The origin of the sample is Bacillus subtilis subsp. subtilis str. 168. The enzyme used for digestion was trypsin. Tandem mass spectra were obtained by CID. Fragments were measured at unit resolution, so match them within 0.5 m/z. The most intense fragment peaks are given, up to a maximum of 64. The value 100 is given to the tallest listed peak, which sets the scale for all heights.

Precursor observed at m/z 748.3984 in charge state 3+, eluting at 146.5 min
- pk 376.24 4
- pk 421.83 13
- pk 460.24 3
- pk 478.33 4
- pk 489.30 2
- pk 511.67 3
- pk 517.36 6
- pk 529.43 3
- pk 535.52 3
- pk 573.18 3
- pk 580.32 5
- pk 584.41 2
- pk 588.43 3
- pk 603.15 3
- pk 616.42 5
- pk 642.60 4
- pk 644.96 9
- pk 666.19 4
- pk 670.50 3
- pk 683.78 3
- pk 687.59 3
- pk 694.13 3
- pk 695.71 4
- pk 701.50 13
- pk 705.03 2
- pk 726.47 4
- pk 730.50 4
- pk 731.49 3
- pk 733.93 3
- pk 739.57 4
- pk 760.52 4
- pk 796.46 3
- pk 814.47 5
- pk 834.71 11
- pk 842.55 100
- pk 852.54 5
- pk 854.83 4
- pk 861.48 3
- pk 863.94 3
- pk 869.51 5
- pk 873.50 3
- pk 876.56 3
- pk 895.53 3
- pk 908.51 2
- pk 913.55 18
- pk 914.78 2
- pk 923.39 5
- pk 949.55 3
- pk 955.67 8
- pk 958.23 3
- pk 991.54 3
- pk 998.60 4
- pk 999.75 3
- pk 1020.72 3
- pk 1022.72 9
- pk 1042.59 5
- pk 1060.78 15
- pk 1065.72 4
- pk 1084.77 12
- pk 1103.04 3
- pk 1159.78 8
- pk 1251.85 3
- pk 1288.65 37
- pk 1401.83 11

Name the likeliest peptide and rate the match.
{"AQSELGDIVFVELPEVGAEIK": 0.99}

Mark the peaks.
517.36: y5, 616.42: y6, 842.55: y8, 421.83: y8++, 955.67: y9, 478.33: y9++, 1084.77: y10, 666.19: y12++, 1022.72: y19++, 529.43: b5, 913.55: b9, 1060.78: b10, 1159.78: b11, 1288.65: b12, 644.96: b12++, 1401.83: b13, 796.46: b8-H2O, 895.53: b9-H2O, 1042.59: b10-H2O, 701.50: b7 or b13++